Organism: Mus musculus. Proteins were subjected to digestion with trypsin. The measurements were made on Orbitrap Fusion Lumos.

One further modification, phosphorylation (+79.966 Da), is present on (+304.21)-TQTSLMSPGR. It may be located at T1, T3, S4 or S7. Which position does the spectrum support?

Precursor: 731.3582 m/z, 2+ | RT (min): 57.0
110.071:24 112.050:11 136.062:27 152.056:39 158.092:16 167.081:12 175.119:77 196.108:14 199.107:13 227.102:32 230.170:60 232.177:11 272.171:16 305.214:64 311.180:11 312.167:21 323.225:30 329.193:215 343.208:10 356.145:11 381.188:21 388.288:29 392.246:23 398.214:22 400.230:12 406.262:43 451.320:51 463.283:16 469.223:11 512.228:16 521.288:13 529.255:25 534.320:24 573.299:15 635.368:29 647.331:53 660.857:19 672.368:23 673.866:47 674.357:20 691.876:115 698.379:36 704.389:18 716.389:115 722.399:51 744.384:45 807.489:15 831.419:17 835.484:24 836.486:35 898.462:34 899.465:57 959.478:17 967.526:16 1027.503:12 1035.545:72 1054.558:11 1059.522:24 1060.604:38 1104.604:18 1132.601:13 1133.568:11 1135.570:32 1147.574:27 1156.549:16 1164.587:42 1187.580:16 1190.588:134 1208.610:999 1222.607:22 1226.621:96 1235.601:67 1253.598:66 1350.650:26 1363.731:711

The residue carrying it is S7: (+304.21)-TQTSLMS(+79.97)PGR. When tested against b4 at 722.399 and b5 at 835.484, the placement at S7 holds and the placement at S4 does not. Judged by b3 at 635.368, b4 at 722.399 and b5 at 835.484, the fit is to S7 and not to T3. Fits S7, not T1: b1 at 406.262, b3 at 635.368 and b4 at 722.399.

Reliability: 99%
Assignments: 329.19 -> y3, 175.12 -> y1, 1035.55 -> b7-H3PO4, 305.21 -> whole tag, 722.40 -> b4, 406.26 -> b1, 635.37 -> b3, 529.26 -> y5-H3PO4, 534.32 -> b2, 835.48 -> b5, 398.21 -> y4-H3PO4, 312.17 -> y3-NH3, 704.39 -> b4-H2O, 158.09 -> y1-NH3, 807.49 -> a5, 1132.60 -> b8-H3PO4, 311.18 -> y3-H2O